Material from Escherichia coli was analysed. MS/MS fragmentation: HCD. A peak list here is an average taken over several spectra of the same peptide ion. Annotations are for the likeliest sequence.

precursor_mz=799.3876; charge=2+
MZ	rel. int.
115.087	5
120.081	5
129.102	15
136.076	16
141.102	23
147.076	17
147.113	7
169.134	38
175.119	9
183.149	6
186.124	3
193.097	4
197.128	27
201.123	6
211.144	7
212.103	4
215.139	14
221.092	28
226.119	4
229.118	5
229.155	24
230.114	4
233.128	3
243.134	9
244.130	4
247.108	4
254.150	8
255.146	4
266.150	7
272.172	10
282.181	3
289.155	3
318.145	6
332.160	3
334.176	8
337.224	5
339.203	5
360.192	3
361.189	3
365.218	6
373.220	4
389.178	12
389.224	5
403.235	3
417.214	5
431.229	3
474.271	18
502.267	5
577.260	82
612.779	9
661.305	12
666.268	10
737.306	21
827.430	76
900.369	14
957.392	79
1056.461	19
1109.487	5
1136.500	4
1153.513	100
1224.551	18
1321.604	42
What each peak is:
175.119 y1 +R
272.172 y2 +P
373.220 y3 +T
474.271 y4 +T
221.092 b2 +YG
334.176 b3 +L
431.229 b4 +P
502.267 b5 +A
255.146 y2-NH3
193.097 a2
403.235 a4
136.076 immonium Y
Potential peptides:
1. YGLPAPVGYAC[+31.9898]TTPR | strong, 90%
Formula: C71H108N18O22S
Protein: Succinate--CoA ligase [ADP-forming] subunit beta (sucC, P0A836)
Species: Escherichia coli
Residues whose order the peaks leave open: Y1-G2, P6-C11